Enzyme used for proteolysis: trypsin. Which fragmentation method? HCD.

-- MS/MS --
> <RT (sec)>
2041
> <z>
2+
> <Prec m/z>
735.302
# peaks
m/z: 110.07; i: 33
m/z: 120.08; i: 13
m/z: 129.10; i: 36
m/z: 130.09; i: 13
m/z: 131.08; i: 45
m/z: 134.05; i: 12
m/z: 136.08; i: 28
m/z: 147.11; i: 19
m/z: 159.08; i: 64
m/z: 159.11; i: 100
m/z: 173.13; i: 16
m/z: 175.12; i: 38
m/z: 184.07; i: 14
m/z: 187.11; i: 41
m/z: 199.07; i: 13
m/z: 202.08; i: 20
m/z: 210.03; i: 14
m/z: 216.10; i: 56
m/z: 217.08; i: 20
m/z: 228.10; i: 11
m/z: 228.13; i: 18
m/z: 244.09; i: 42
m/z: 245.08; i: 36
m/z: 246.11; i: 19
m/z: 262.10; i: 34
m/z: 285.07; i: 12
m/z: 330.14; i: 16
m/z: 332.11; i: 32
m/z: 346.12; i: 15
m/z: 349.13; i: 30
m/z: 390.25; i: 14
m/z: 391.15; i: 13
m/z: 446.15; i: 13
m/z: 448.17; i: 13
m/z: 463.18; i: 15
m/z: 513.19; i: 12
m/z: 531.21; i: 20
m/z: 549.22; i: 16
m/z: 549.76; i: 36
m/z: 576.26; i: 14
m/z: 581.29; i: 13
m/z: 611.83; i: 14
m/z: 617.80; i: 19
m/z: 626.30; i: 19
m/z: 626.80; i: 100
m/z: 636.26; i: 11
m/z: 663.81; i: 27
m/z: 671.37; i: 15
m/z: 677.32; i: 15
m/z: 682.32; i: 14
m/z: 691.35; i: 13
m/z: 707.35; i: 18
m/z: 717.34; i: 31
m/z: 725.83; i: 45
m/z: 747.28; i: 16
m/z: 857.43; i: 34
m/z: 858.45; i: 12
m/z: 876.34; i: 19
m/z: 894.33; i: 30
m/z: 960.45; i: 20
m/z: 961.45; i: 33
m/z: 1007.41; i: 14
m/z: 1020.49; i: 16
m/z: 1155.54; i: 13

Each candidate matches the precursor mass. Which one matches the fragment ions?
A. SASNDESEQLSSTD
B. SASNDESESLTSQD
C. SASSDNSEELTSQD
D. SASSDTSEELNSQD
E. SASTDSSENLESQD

D, sequence SASSDTSEELNSQD. The number of matched b and y ions is 3 for A, 5 for B, 6 for C, 11 for D and 6 for E.

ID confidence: 90%
Annotated peaks: 134.05 y1+ | 262.10 y2+ | 349.13 y3+ | 463.18 y4+ | 576.26 y5+ | 159.08 b2+ | 246.11 b3+ | 448.17 b5+ | 549.22 b6+ | 894.33 b9+ | 1007.41 b10+ | 244.09 y2-H2O+ | 245.08 y2-NH3+ | 332.11 y3-NH3+ | 446.15 y4-NH3+ | 228.10 b3-H2O+ | 531.21 b6-H2O+ | 747.28 b8-H2O+ | 876.34 b9-H2O+ | 131.08 a2+ | 330.14 internal NSQ | 346.12 internal SEE | 391.15 internal SSDT